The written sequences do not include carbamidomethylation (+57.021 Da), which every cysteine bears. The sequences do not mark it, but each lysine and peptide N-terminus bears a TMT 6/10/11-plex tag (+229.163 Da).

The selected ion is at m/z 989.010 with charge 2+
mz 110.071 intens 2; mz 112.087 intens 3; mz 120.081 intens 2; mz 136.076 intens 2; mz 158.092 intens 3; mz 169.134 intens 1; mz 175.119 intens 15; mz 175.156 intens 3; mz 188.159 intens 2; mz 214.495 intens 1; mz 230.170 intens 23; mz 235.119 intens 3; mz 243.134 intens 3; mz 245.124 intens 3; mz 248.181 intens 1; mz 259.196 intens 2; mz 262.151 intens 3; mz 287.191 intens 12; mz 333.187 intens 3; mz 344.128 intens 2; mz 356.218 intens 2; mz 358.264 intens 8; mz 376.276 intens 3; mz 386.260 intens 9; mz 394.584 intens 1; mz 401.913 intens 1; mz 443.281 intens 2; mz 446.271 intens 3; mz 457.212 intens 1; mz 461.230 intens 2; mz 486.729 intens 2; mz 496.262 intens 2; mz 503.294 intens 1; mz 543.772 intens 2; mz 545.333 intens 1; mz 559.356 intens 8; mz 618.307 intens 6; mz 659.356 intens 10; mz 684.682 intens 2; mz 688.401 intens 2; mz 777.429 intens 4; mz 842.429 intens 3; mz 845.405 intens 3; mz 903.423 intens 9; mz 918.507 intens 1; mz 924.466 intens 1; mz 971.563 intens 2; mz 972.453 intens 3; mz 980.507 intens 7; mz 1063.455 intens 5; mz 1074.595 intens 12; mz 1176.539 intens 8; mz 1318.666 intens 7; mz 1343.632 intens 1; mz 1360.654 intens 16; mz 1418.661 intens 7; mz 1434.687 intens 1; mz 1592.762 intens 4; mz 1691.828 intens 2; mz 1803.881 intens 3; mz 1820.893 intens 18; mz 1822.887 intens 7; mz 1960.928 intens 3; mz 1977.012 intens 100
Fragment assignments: [(175.119, "y(1) +R"), (262.151, "y(2) +S"), (333.187, "y(3) +A"), (446.271, "y(4) +L"), (559.356, "y(5) +I"), (688.401, "y(6) +E"), (1074.595, "y(9) +CLI"), (1318.666, "y(11) +EN[Deamidated]"), (287.191, "b(1) +G"), (386.260, "b(2) +V"), (443.281, "b(3) +G"), (659.356, "b(5) +TD"), (903.423, "b(7) +EN[Deamidated]"), (1063.455, "b(8) +C"), (1176.539, "b(9) +L"), (1418.661, "b(11) +IE"), (158.092, "y(1)-NH3"), (245.124, "y(2)-NH3"), (259.196, "a(1)"), (358.264, "a(2)"), (1977.012, "precursor"), (356.218, "LIE internal"), (112.087, "Imm-R-NH3"), (230.170, "cleaved tag")]
Top hit: GVGTDEN[Deamidated]CLIEILASR
Confidence in the match: very strong, 99%
Alternatives: -
PTMs: deamidation on N7
Molecular formula: C80[13C]4H142N21[15N]O30S
Monoisotopic mass: 1976.0087 Da
Explained intensity: 67%
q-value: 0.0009
Measured neutral mass: 1976.005 Da

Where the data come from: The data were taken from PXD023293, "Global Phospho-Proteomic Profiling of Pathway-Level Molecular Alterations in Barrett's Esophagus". Sampled organism(s): Homo sapiens. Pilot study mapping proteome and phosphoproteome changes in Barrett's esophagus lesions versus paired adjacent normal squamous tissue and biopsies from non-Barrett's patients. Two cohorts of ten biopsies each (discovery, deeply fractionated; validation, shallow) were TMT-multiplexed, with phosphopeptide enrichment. Sample details: material: esophageal biopsy; multiplexed: Barrett's esophagus, paired adjacent normal and non-Barrett's control biopsies. Digestion was done with trypsin. MS instrument: Q Exactive HF-X. Note that fragments of known charge are reported as if singly charged.